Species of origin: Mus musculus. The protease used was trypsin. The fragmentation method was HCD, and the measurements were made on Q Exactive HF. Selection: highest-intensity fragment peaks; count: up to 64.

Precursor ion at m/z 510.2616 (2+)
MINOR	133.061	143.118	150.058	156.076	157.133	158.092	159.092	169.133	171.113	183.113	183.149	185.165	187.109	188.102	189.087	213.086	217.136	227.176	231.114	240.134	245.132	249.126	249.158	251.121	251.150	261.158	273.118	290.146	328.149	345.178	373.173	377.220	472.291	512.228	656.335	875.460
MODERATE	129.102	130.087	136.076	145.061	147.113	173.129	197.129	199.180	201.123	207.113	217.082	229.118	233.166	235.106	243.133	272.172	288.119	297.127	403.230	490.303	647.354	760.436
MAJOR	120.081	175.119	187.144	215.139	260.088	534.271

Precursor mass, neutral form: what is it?
Mass (neutral) 1018.509 Da, computed as (m/z − 1.00728) × 2.

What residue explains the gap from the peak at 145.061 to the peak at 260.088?
The gap is 115.027, which matches aspartate (D), residue mass 115.027.

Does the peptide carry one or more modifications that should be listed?
No, there is none to report.

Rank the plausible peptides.
SGDLLMIDR
Reliability: very strong

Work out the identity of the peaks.
m/z 175.119: y1
m/z 290.146: y2
m/z 403.230: y3
m/z 534.271: y4
m/z 647.354: y5
m/z 760.436: y6
m/z 875.460: y7
m/z 145.061: b2
m/z 260.088: b3
m/z 373.173: b4
m/z 158.092: y1-NH3
m/z 273.118: y2-NH3
m/z 345.178: a4

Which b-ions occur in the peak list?
b2, b3 and b4.